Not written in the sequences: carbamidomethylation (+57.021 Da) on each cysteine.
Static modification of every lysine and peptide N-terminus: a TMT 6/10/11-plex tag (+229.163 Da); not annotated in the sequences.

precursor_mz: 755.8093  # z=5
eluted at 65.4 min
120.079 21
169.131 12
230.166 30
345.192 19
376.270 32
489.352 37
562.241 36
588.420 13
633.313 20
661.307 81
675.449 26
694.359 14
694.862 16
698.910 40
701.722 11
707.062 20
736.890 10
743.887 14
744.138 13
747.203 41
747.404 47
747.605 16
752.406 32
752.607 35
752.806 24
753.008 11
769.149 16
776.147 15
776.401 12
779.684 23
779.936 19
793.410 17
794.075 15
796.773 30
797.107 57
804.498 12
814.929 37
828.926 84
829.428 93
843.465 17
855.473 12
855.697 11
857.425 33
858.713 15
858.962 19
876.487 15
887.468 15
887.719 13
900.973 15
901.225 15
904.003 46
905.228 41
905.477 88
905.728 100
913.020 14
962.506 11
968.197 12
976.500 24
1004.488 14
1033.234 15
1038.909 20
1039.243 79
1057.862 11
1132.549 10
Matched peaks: y1 (376.270), y2 (489.352), y3 (588.420), y4 (675.449), y10^2 (698.910), y17^3 (707.062), y20^3 (796.773), y26^3 (1038.909), b1 (345.192), b3 (562.241), b4 (661.307), b6 (857.425), b7 (1004.488), b8 (1132.549), b10^2 (694.359), b12^2 (793.410), b13^2 (828.926), b16^2 (976.500), y13-17^2 (855.473), y14-17^2 (904.003), a4 (633.313), a6 (829.428), precursor-17^5 (752.406), immonium F (120.079), tag ion (230.166), b10^2 iso1 (694.862), precursor-17^5 iso1 (752.607), precursor-17^5 iso2 (752.806), precursor-17^5 iso3 (753.008), y20^3 iso1 (797.107)
Top hit: DGCVPVFQVRPTAPPTPSSRPPRIEESVIK, probability 99%
PTMs: only the fixed ones; Formula: C162[13C]8H278N44[15N]2O48S; Theoretical neutral mass: 3774.0656 Da; Precursor error: -14.7 ppm; Explained intensity: 54%; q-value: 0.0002; Species: Mus musculus; Observed mass: 3774.010 Da

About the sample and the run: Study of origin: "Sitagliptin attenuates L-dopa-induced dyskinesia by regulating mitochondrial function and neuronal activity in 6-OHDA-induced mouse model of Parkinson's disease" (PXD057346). The sample was sourced from Mus musculus. Digestion of the proteins employed trypsin. Fragmentation was carried out by HCD, with Orbitrap Exploris 240 as the instrument.